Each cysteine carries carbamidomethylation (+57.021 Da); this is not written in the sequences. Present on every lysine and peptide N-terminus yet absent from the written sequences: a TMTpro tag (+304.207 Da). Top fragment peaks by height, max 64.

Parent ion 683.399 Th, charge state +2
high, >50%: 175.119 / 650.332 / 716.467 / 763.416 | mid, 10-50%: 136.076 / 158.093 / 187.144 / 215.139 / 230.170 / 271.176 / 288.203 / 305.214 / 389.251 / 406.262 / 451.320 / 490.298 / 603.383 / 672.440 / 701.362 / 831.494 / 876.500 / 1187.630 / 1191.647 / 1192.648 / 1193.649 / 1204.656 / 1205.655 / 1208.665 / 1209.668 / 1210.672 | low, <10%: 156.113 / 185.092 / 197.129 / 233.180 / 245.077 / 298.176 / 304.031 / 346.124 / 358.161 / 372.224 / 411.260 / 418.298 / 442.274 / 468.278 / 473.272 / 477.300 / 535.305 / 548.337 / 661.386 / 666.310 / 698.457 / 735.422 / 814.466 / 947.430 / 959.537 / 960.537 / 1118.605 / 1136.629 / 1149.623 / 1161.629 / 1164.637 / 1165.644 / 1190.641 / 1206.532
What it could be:
1) TEDIITTIR, probability 0.99
Mods: only the fixed ones
Chemical formula: C53[13C]7H105N13[15N]2O20
Cleavages seen: 8 of 8
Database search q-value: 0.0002
Assigned peaks: 158.093 y1-17; 175.119 y1; 187.144 internal IT-28; 197.129 internal IT-18; 215.139 internal IT; 245.077 internal ED; 271.176 y2-17; 288.203 y2; 305.214 whole tag; 358.161 internal EDI; 372.224 y3-17; 389.251 y3; 406.262 b1; 473.272 y4-17; 490.298 y4; 535.305 b2; 603.383 y5; 650.332 b3; 698.457 y6-18; 716.467 y6; 735.422 a4; 763.416 b4; 814.466 y7-17; 831.494 y7; 876.500 b5; 959.537 b6-18; 960.537 y8

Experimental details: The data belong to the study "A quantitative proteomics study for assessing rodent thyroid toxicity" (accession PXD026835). The sample was prepared from Rattus norvegicus. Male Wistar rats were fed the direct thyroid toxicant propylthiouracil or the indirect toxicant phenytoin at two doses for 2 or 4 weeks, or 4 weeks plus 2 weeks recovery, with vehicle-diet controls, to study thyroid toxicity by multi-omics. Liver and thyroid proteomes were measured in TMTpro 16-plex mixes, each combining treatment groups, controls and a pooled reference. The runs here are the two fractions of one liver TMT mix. The sample: strain: Wistar (RjHan:WI), male; material: liver; fraction: 1. The protein sample was treated with trypsin for digestion. How were the spectra acquired? On Q Exactive HF, using HCD.